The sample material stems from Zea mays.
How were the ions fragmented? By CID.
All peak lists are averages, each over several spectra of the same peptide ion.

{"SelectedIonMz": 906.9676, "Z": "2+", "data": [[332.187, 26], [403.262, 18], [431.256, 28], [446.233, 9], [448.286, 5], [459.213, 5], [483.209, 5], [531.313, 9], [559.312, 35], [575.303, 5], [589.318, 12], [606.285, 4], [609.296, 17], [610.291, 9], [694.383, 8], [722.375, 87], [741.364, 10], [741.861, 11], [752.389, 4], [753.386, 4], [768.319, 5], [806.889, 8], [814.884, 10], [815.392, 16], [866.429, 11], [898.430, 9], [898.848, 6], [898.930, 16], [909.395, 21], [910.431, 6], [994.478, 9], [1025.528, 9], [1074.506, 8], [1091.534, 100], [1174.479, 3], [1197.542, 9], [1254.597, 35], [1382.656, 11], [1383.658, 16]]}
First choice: IAFVQYPQNYNNLTK [99%]
PTMs: none
Molecular formula: C84H125N21O24
Monoisotopic mass: 1811.9206 Da
Bond coverage: 9 of 14
Explained peaks: 332.187: b3, 403.262: a4, 431.256: b4, 446.233: int AFVQ, 531.313: a5, 559.312: b5, 589.318: y5, 694.383: a6, 722.375: b6, 741.364: y12 2+, 741.861: y12 2+ isotope, 752.389: y6, 814.884: y13 2+, 815.392: y13 2+ isotope, 866.429: y7, 898.430: p-NH3 2+, 898.930: p-NH3 2+ isotope, 994.478: y8, 1074.506: y9-NH3, 1091.534: y9, 1254.597: y10, 1382.656: y11, 1383.658: y11 isotope